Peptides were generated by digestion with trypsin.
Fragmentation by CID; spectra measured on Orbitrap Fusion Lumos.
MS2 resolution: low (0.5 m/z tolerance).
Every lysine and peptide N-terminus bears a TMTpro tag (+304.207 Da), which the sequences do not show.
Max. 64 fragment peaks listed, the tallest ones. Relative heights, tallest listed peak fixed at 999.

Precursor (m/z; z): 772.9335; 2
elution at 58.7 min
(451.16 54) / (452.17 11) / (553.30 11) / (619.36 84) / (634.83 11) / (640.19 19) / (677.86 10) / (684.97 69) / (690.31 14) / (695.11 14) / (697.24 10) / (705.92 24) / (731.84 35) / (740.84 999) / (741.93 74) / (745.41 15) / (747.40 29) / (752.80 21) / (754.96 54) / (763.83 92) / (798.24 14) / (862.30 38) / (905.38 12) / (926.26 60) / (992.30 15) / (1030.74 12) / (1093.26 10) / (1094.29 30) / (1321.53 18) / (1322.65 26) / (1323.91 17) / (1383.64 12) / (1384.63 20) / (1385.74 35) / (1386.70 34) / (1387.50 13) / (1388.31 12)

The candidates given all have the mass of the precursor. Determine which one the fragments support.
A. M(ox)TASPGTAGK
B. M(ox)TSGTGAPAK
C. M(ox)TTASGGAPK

Selected: B, M(ox)TSGTGAPAK. The counts of b and y ions that match are 6 for A, 13 for B and 8 for C.

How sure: very strong
Peak annotations:
763.83 → parent-H2O++
619.36 → y3
926.26 → b7
451.16 → y1
1094.29 → b9
747.40 → y5